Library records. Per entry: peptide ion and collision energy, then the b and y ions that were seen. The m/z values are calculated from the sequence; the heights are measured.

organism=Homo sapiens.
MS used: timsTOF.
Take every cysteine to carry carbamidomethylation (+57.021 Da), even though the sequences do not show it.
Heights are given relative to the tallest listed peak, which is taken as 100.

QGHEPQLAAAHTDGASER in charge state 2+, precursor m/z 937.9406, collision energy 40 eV
m/z 861.421 RelativeIntensity 100.0 id b(8)+
m/z 452.189 RelativeIntensity 79.1 id b(4)+
m/z 790.384 RelativeIntensity 66.9 id b(7)+
m/z 519.252 RelativeIntensity 66.1 id y(5)+
m/z 735.327 RelativeIntensity 62.1 id y(7)+
m/z 1085.497 RelativeIntensity 33.9 id y(11)+
m/z 1014.460 RelativeIntensity 31.4 id y(10)+
m/z 1003.496 RelativeIntensity 29.0 id b(10)+
m/z 1423.692 RelativeIntensity 20.2 id y(14)+

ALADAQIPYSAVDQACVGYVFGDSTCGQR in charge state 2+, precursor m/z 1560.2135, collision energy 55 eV
m/z 1346.579 RelativeIntensity 100.0 id y(12)+
m/z 708.309 RelativeIntensity 76.5 id y(6)+
m/z 1126.495 RelativeIntensity 73.5 id y(10)+
m/z 570.288 RelativeIntensity 60.8 id b(6)+
m/z 683.372 RelativeIntensity 56.9 id b(7)+
m/z 1101.557 RelativeIntensity 52.9 id b(11)+
m/z 1676.716 RelativeIntensity 52.0 id y(15)+
m/z 1027.426 RelativeIntensity 47.1 id y(9)+
m/z 1030.520 RelativeIntensity 41.2 id b(10)+
m/z 1514.749 RelativeIntensity 34.3 id b(15)+
m/z 1315.653 RelativeIntensity 27.4 id b(13)+

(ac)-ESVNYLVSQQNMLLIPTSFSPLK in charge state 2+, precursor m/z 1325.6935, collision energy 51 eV
m/z 1435.652 RelativeIntensity 100.0 id b(12)+
m/z 678.382 RelativeIntensity 84.3 id y(6)+
m/z 591.350 RelativeIntensity 83.3 id y(5)+
m/z 1548.736 RelativeIntensity 75.5 id b(13)+
m/z 1304.612 RelativeIntensity 71.6 id b(11)+
m/z 444.282 RelativeIntensity 69.6 id y(4)+
m/z 1102.651 RelativeIntensity 67.6 id y(10)+
m/z 635.267 RelativeIntensity 65.7 id b(5)+
m/z 748.351 RelativeIntensity 65.7 id b(6)+
m/z 1062.510 RelativeIntensity 58.8 id b(9)+
m/z 472.204 RelativeIntensity 54.9 id b(4)+
m/z 847.420 RelativeIntensity 44.1 id b(7)+
m/z 989.567 RelativeIntensity 44.1 id y(9)+
m/z 779.430 RelativeIntensity 43.1 id y(7)+
m/z 876.483 RelativeIntensity 30.4 id y(8)+
m/z 1190.569 RelativeIntensity 28.4 id b(10)+

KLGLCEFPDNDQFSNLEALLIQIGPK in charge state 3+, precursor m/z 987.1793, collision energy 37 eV
m/z 1096.520 RelativeIntensity 100.0 id b(19)++
m/z 1330.175 RelativeIntensity 86.8 id b(23)++
m/z 542.330 RelativeIntensity 86.1 id y(5)+
m/z 709.324 RelativeIntensity 78.1 id b(12)++
m/z 1008.026 RelativeIntensity 74.2 id y(18)++
m/z 1004.459 RelativeIntensity 66.2 id b(17)++
m/z 771.948 RelativeIntensity 65.6 id y(14)++
m/z 952.619 RelativeIntensity 61.6 id y(9)+
m/z 655.414 RelativeIntensity 56.3 id y(6)+
m/z 1081.662 RelativeIntensity 56.3 id y(10)+
m/z 768.498 RelativeIntensity 54.3 id y(7)+
m/z 244.166 RelativeIntensity 48.3 id y(2)+
m/z 1331.165 RelativeIntensity 48.3 id y(23)++
m/z 1153.062 RelativeIntensity 45.7 id b(20)++
m/z 1289.583 RelativeIntensity 45.7 id b(11)+
m/z 826.375 RelativeIntensity 45.0 id b(14)++
m/z 1359.676 RelativeIntensity 43.7 id y(24)++
m/z 1395.821 RelativeIntensity 43.0 id y(13)+
m/z 1130.086 RelativeIntensity 41.7 id y(20)++
m/z 1209.604 RelativeIntensity 41.7 id b(21)++
m/z 939.938 RelativeIntensity 41.1 id b(16)++
m/z 1564.710 RelativeIntensity 38.4 id b(13)+
m/z 883.396 RelativeIntensity 37.7 id b(15)++
m/z 414.271 RelativeIntensity 33.1 id y(4)+
m/z 1039.978 RelativeIntensity 31.1 id b(18)++
m/z 848.433 RelativeIntensity 30.5 id b(7)+
m/z 893.491 RelativeIntensity 30.5 id y(16)++
m/z 1194.746 RelativeIntensity 27.1 id y(11)+
m/z 1308.789 RelativeIntensity 27.1 id y(12)+
m/z 1273.633 RelativeIntensity 25.8 id b(22)++
m/z 881.582 RelativeIntensity 25.2 id y(8)+
m/z 1358.686 RelativeIntensity 25.2 id b(24)++
m/z 1417.642 RelativeIntensity 22.5 id b(12)+
m/z 1056.552 RelativeIntensity 19.2 id y(19)++
m/z 1060.513 RelativeIntensity 17.9 id b(9)+
m/z 1194.608 RelativeIntensity 15.2 id y(21)++

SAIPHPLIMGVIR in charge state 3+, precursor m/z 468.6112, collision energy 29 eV
m/z 898.554 RelativeIntensity 100.0 id y(8)+
m/z 387.271 RelativeIntensity 67.1 id y(3)+
m/z 444.293 RelativeIntensity 64.7 id y(4)+
m/z 449.781 RelativeIntensity 62.7 id y(8)++
m/z 688.417 RelativeIntensity 54.4 id y(6)+
m/z 518.310 RelativeIntensity 49.5 id y(9)++
m/z 623.379 RelativeIntensity 44.6 id y(11)++
m/z 575.333 RelativeIntensity 34.8 id y(5)+
m/z 716.409 RelativeIntensity 31.9 id b(7)+
m/z 801.502 RelativeIntensity 30.9 id y(7)+
m/z 506.272 RelativeIntensity 28.4 id b(5)+
m/z 288.203 RelativeIntensity 26.0 id y(2)+
m/z 829.493 RelativeIntensity 25.5 id b(8)+
m/z 1035.613 RelativeIntensity 23.5 id y(9)+
m/z 603.325 RelativeIntensity 21.6 id b(6)+
m/z 566.837 RelativeIntensity 19.6 id y(10)++
m/z 1132.666 RelativeIntensity 17.2 id y(10)+

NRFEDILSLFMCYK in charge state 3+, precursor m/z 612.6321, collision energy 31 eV
m/z 662.289 RelativeIntensity 100.0 id b(5)+
m/z 975.489 RelativeIntensity 78.4 id b(8)+
m/z 888.457 RelativeIntensity 66.2 id b(7)+
m/z 775.373 RelativeIntensity 56.1 id b(6)+
m/z 948.432 RelativeIntensity 49.6 id y(7)+
m/z 748.316 RelativeIntensity 26.6 id y(5)+

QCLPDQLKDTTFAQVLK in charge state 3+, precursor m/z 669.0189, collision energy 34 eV
m/z 802.438 RelativeIntensity 100.0 id y(14)++
m/z 403.742 RelativeIntensity 51.8 id y(7)++
m/z 558.361 RelativeIntensity 48.9 id y(5)+
m/z 289.096 RelativeIntensity 46.5 id b(2)+
m/z 499.233 RelativeIntensity 44.1 id b(4)+
m/z 938.995 RelativeIntensity 41.0 id y(16)++
m/z 575.827 RelativeIntensity 29.2 id y(10)++
m/z 806.477 RelativeIntensity 28.4 id y(7)+
m/z 650.814 RelativeIntensity 27.7 id b(11)++
m/z 759.867 RelativeIntensity 26.8 id b(13)++
m/z 705.429 RelativeIntensity 22.9 id y(6)+
m/z 511.779 RelativeIntensity 22.2 id y(9)++
m/z 260.197 RelativeIntensity 21.7 id y(2)+
m/z 696.398 RelativeIntensity 21.7 id y(12)++
m/z 402.181 RelativeIntensity 20.0 id b(3)+
m/z 632.369 RelativeIntensity 19.5 id y(11)++
m/z 1022.552 RelativeIntensity 19.3 id y(9)+
m/z 753.912 RelativeIntensity 16.6 id y(13)++
m/z 742.319 RelativeIntensity 16.1 id b(6)+
m/z 614.260 RelativeIntensity 14.0 id b(5)+
m/z 1263.731 RelativeIntensity 14.0 id y(11)+
m/z 907.525 RelativeIntensity 12.3 id y(8)+
m/z 487.324 RelativeIntensity 10.6 id y(4)+
m/z 600.290 RelativeIntensity 9.4 id b(10)++
m/z 359.265 RelativeIntensity 8.7 id y(3)+
m/z 1150.647 RelativeIntensity 7.5 id y(10)+
m/z 858.980 RelativeIntensity 5.8 id y(15)++

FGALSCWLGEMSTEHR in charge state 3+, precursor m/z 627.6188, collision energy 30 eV
m/z 623.288 RelativeIntensity 100.0 id y(10)++
m/z 867.390 RelativeIntensity 62.5 id y(15)++
m/z 803.361 RelativeIntensity 58.9 id y(13)++
m/z 1059.489 RelativeIntensity 53.4 id y(9)+
m/z 445.195 RelativeIntensity 51.6 id y(7)++
m/z 629.300 RelativeIntensity 43.8 id y(5)+
m/z 276.134 RelativeIntensity 42.9 id b(3)+
m/z 746.819 RelativeIntensity 40.6 id y(12)++
m/z 822.360 RelativeIntensity 38.4 id b(7)+
m/z 838.880 RelativeIntensity 37.9 id y(14)++
m/z 760.341 RelativeIntensity 36.1 id y(6)+
m/z 1245.568 RelativeIntensity 36.1 id y(10)+
m/z 441.220 RelativeIntensity 30.6 id y(3)+
m/z 636.281 RelativeIntensity 30.6 id b(6)+
m/z 703.303 RelativeIntensity 28.8 id y(11)++
m/z 992.466 RelativeIntensity 28.8 id b(9)+
m/z 889.383 RelativeIntensity 25.6 id y(7)+
m/z 312.178 RelativeIntensity 22.8 id y(2)+
m/z 473.706 RelativeIntensity 21.9 id y(8)++
m/z 542.268 RelativeIntensity 20.1 id y(4)+
m/z 946.405 RelativeIntensity 14.6 id y(8)+

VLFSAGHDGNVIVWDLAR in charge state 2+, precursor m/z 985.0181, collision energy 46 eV
m/z 360.228 RelativeIntensity 100.0 id b(3)+
m/z 213.160 RelativeIntensity 90.4 id b(2)+
m/z 1142.632 RelativeIntensity 83.2 id y(10)+
m/z 1097.537 RelativeIntensity 75.2 id b(11)+
m/z 998.469 RelativeIntensity 70.4 id b(10)+
m/z 712.378 RelativeIntensity 68.8 id b(7)+
m/z 474.267 RelativeIntensity 64.8 id y(4)+
m/z 359.240 RelativeIntensity 61.6 id y(3)+
m/z 1257.659 RelativeIntensity 60.8 id y(11)+
m/z 884.426 RelativeIntensity 55.2 id b(9)+
m/z 660.346 RelativeIntensity 54.4 id y(5)+
m/z 759.415 RelativeIntensity 51.2 id y(6)+
m/z 1394.718 RelativeIntensity 51.2 id y(12)+
m/z 575.319 RelativeIntensity 48.0 id b(6)+
m/z 971.567 RelativeIntensity 45.6 id y(8)+
m/z 1085.610 RelativeIntensity 43.2 id y(9)+
m/z 827.405 RelativeIntensity 37.6 id b(8)+
m/z 1610.796 RelativeIntensity 32.0 id b(15)+
m/z 447.260 RelativeIntensity 29.6 id b(4)+
m/z 518.297 RelativeIntensity 28.8 id b(5)+
m/z 872.499 RelativeIntensity 24.8 id y(7)+
m/z 1495.769 RelativeIntensity 24.0 id b(14)+
m/z 1210.621 RelativeIntensity 23.2 id b(12)+
m/z 1451.739 RelativeIntensity 23.2 id y(13)+

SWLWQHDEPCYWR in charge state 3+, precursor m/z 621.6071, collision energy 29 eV
m/z 795.351 RelativeIntensity 100.0 id y(11)++
m/z 541.738 RelativeIntensity 66.0 id b(8)++
m/z 1025.415 RelativeIntensity 57.9 id y(7)+
m/z 684.292 RelativeIntensity 50.8 id y(4)+
m/z 888.391 RelativeIntensity 47.6 id y(12)++
m/z 1162.474 RelativeIntensity 46.5 id y(8)+
m/z 274.119 RelativeIntensity 45.4 id b(2)+
m/z 910.388 RelativeIntensity 41.6 id y(6)+
m/z 781.345 RelativeIntensity 38.4 id y(5)+
m/z 361.198 RelativeIntensity 37.8 id y(2)+
m/z 838.399 RelativeIntensity 29.2 id b(6)+
m/z 581.740 RelativeIntensity 27.0 id y(8)++
m/z 738.809 RelativeIntensity 23.2 id y(10)++
m/z 524.262 RelativeIntensity 21.1 id y(3)+